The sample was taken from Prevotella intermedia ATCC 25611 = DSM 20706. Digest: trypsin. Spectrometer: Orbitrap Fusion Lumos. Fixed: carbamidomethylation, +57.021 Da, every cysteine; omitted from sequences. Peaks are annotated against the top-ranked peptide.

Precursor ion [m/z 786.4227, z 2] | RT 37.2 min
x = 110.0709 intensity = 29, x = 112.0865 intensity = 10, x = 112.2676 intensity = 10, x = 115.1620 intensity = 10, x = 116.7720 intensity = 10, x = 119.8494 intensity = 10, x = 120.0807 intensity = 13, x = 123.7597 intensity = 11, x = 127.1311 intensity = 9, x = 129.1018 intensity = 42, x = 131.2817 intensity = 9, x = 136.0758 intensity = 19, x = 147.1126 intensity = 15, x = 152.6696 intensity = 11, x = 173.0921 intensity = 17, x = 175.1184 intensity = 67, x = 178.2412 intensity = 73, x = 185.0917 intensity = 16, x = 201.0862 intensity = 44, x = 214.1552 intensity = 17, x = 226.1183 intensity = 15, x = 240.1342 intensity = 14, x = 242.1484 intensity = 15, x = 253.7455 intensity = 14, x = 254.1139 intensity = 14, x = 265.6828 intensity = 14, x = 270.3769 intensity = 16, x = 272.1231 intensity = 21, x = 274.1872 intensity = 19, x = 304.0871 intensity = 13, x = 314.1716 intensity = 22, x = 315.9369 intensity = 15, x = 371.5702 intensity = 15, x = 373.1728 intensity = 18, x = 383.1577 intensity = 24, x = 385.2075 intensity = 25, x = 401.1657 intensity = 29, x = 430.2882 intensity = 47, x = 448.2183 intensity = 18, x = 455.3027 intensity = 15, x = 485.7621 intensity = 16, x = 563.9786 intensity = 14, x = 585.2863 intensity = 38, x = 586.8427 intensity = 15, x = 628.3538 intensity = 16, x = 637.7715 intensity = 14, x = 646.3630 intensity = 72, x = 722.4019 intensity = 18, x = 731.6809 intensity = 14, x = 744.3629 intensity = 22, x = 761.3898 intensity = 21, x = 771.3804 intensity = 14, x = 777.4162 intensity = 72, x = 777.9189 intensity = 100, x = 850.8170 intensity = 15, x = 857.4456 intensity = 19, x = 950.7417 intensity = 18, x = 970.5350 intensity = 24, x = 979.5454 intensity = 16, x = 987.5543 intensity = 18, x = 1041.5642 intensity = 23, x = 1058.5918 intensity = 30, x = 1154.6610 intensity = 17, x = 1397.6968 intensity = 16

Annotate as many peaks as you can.
112.0865: immonium R-NH3, 173.0921: a2, 175.1184: y1, 201.0862: b2, 254.1139: b3-H2O, 272.1231: b3, 314.1716: int AEL, 373.1728: a4, 383.1577: b4-H2O, 385.2075: int AAEL, 401.1657: b4, 430.2882: y3, 585.2863: b6, 628.3538: y5-H2O, 646.3630: y5, 744.3629: y6-NH3, 761.3898: y6, 777.4162: parent-H2O^2, 777.9189: parent-H2O^2 M+1, 857.4456: y7-NH3, 970.5350: y8-NH3, 987.5543: y8, 1041.5642: y9-NH3, 1058.5918: y9

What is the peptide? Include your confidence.
1. EAAELALIDTDVRR - almost certain, 99%

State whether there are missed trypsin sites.
The peptide has 1, after R13.